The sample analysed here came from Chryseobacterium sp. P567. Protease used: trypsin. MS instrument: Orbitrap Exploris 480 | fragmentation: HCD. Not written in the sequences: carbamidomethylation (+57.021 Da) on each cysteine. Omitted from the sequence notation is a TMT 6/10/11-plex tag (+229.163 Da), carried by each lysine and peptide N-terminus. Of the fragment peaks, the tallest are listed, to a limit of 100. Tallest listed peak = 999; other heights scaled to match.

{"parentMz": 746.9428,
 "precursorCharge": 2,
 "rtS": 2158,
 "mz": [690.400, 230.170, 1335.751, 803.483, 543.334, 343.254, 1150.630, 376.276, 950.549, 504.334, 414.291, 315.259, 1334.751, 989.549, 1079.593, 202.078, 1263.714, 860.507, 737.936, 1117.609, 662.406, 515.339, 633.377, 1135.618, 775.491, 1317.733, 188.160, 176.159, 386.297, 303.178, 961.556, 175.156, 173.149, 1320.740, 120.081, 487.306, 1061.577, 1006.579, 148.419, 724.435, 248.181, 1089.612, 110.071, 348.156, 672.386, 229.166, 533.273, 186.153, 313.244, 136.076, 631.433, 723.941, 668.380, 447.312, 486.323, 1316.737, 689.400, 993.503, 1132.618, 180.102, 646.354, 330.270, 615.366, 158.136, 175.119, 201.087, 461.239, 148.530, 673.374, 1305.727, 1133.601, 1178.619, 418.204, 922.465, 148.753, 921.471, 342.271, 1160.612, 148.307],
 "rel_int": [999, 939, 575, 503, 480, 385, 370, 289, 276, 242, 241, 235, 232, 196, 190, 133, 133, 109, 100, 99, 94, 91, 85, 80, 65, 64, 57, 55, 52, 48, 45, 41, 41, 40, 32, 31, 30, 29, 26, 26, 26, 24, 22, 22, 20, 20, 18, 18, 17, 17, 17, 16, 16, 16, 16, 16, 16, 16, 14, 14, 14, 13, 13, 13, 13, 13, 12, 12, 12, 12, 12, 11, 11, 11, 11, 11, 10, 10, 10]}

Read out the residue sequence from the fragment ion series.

Precursor m/z 746.9428, charge 2+, neutral mass 1491.871 Da.

y series | from C-terminus | start H2O + H+ (19.018):
y1 376.276: +357.258 = K(+229.16)
y2 504.334: +128.058 = Q
y3 633.377: +129.043 = E
y 950.549: +317.172 = a stretch that the mass alone does not identify
y 1079.593: +129.044 = E
y 1150.630: +71.037 = A
Whole peptide (MH+) minus the last y ion: 342.25 = L/I with the terminal +229.16

b series from the N-terminal end, starting value H+ (1.007):
b1 343.254: +342.247 = L/I with the terminal +229.16
b2 414.291: +71.037 = A
b3 543.334: +129.043 = E
b4 690.400: +147.066 = F
b5 803.483: +113.083 = L/I
b6 860.507: +57.024 = G
b7 989.549: +129.042 = E
b8 1117.609: +128.060 = Q
Step from the last b ion to MH+ less water: 357.26 = K(+229.16)

LAEFIGEQK matches; calculated mass 1491.870 Da. The steps do not tell L from I, so the letters chosen there are not shown by the ladders.

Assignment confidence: confident, 99%
Ion assignments:
imm F 120.081
internal AE 201.087
cleaved tag 230.170
a1 315.259
b1 343.254
internal AEF 348.156
y1 376.276
a2 386.297
b2 414.291
internal AEFI 461.239
y2-H2O 486.323
y2-NH3 487.306
y2 504.334
a3 515.339
b3 543.334
y3-H2O 615.366
y3 633.377
a4 662.406
b4-H2O 672.386
y4-NH3 673.374
b4 690.400
prec-H2O(2+) 737.936
a5 775.491
b5 803.483
b6 860.507
y6 950.549
a7 961.556
b7 989.549
y7-H2O 1061.577
y7 1079.593
a8 1089.612
b8 1117.609
y8-H2O 1132.618
y8-NH3 1133.601
y8 1150.630